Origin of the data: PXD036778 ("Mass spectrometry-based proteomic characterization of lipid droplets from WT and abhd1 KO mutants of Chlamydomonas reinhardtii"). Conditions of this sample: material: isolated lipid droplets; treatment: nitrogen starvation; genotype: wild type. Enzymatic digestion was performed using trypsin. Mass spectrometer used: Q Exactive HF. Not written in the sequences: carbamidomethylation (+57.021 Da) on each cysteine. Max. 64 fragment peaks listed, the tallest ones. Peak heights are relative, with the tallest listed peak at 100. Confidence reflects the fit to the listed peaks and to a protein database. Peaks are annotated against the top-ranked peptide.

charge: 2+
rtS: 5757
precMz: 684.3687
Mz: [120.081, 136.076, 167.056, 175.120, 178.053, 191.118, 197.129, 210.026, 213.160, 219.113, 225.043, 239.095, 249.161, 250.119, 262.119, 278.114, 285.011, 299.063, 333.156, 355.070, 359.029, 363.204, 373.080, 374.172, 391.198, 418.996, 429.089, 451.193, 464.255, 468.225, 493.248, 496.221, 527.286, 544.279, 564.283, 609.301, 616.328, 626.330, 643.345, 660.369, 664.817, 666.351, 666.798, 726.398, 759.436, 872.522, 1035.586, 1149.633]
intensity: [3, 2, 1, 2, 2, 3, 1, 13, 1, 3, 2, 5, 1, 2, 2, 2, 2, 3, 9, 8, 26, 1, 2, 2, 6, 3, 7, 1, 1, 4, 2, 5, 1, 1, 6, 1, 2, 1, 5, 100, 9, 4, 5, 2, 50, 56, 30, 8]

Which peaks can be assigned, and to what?
660.369: y(6)+, 872.522: y(8)+, 759.436: y(7)+, 1035.586: y(9)+, 333.156: b(3)+, 1149.633: y(10)+, 391.198: internal NYL, 643.345: y(6)-NH3+, 496.221: b(4)+, 468.225: a(4)+, 219.113: b(2)+, 191.118: a(2)+, 120.081: imm F, 262.119: internal FN, 278.114: internal NY, 250.119: internal NY-CO, 175.120: y(1)+, 136.076: imm Y, 363.204: y(3)+, 213.160: internal LV, 609.301: b(5)+, 197.129: internal VP

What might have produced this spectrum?
AFNYLVPVTTSR, 99%

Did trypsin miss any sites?
No missed sites.

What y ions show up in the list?
y1, y3, y6, y7, y8, y9 and y10.